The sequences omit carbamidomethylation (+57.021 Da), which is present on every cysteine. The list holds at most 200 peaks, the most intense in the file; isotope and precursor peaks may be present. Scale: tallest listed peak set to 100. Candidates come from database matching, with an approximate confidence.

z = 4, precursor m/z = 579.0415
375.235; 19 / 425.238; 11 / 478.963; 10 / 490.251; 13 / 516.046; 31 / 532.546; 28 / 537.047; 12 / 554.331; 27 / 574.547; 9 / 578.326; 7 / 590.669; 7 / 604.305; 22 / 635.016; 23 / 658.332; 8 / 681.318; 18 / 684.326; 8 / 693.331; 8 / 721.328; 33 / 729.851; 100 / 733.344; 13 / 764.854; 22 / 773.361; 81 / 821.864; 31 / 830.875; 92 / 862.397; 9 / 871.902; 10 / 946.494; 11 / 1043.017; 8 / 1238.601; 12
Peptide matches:
1) NTKPLVDSPVREDEENDTVR, probability 90%
Molecular formula: C95H157N29O38
Calculated mass: 2312.1244 Da
Error: +5.4 ppm
Share of listed intensity explained: 72%
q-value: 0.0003
Neutral mass: 2312.137 Da
Residues the ladder does not order: N1-L5, V10-D13, N16-D17, T18-R20
Annotation: y12++ 729.851 | y14++ 830.875 | y13++ 773.361 | y12-NH3++ 721.328 | y14-H2O++ 821.864 | b5 554.331 | y13-NH3++ 764.854 | y5 604.305 | y3 375.235 | y11++ 681.318 | y6 733.344 | internal PLVD 425.238 | y15-NH3++ 871.902 | y7 862.397

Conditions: Organism: Arabidopsis thaliana. Sample details: material: rosette leaf, StrepTactin affinity eluate. Proteins were digested with trypsin. Analysis was carried out on Q Exactive.